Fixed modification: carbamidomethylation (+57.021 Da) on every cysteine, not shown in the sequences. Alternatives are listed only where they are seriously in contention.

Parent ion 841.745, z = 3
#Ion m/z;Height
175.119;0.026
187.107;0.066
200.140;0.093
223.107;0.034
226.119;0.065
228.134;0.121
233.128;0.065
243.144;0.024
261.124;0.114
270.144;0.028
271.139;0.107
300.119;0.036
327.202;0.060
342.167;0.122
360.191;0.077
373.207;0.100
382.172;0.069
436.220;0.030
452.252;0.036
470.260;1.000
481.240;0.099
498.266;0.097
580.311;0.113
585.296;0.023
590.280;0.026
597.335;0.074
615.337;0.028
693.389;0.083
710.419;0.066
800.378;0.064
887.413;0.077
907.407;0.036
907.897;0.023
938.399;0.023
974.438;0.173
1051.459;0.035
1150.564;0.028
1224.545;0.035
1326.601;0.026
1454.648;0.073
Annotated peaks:
y3 +PEK 373.207
y3^2 187.107
y4 +P 470.260
y7 +SQD 800.378
y8 +S 887.413
y9 +S 974.438
y11 +SY 1224.545
y16^2 907.407
b3 +GNV 271.139
b5 +QV 498.266
b6 +V 597.335
b7 +L 710.419
y4-18 452.252
b4-17 382.172
b5-17 481.240
b6-17 580.311
b7-17 693.389
a3 243.144
internal-VQ-28 200.140
internal-VQ 228.134
internal-PY-28 233.128
internal-PY 261.124
internal-VQV 327.202
internal-PYV 360.191
internal-PYVTE 590.280
Sequence: GNVQVVLPYVTESYSSSQDPPEK - 0.99
PTMs: none
Molecular formula: C111H171N27O40
Calculated monoisotopic mass: 2522.2177 Da
Backbone bonds with an ion: 10 of 22
Residues the ladder does not order: G1-V3, Q4-V5, P8-E12, S13-Y14, S17-D19, P21-K23

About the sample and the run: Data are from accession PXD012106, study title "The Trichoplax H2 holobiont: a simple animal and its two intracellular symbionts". The sample under study is from Trichoplax sp. H2. Proteolytic enzyme: trypsin. Spectra were acquired by HCD fragmentation; the instrument was Q Exactive.